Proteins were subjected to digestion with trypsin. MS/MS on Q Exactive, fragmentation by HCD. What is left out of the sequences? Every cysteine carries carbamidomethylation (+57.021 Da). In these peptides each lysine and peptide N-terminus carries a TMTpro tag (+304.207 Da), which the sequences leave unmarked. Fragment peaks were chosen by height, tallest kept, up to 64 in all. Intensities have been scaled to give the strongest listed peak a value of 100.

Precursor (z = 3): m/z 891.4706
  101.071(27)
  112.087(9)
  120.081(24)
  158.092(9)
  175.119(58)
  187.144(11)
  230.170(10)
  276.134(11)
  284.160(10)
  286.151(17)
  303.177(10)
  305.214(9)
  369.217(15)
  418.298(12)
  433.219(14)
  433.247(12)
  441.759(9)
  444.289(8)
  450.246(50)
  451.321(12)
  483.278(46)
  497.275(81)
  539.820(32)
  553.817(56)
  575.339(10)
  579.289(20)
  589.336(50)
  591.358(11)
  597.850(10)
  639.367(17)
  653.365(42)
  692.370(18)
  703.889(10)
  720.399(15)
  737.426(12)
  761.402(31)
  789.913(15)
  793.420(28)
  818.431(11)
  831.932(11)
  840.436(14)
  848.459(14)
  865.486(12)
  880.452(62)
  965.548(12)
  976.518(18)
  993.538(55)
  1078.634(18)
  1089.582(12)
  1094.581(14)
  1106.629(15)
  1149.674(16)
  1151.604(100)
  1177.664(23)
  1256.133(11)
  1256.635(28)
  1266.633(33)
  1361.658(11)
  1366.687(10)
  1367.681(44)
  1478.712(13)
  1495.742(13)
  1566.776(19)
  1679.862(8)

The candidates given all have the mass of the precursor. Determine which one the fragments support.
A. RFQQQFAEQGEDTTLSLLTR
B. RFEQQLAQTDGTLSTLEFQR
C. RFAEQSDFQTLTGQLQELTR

RFEQQLAQTDGTLSTLEFQR, candidate B.

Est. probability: 99%
Fragment assignments:
y10 1151.604
b5 2+ 497.275
y7 880.452
y1 175.119
b6 2+ 553.817
b5 993.538
b7 2+ 589.336
y3 450.246
y12 1367.681
b8 2+ 653.365
y11 1266.633
b10 2+ 761.402
y6 793.420
imm(Q) 101.071
imm(F) 120.081
b7 1177.664
y4 579.289
y14 1566.776
b5-NH3 976.518
y5 692.370
a6 1078.634
y2-NH3 286.151
a7 1149.674
b3-NH3 720.399
b3 2+ 369.217
b6 1106.629
b11 2+ 789.913
b12 2+ 840.436
y3-NH3 433.219
y9 1094.581
b4-NH3 848.459
y13 1495.742
y13-NH3 1478.712
a5 965.548
b4 2+ 433.247
b3 737.426
b4 865.486
b2-NH3 591.358
int. FQ 276.134
y2 303.177
b9 2+ 703.889
imm(R-NH3) 112.087
y1-NH3 158.092
tag ion 305.214
b12 1679.862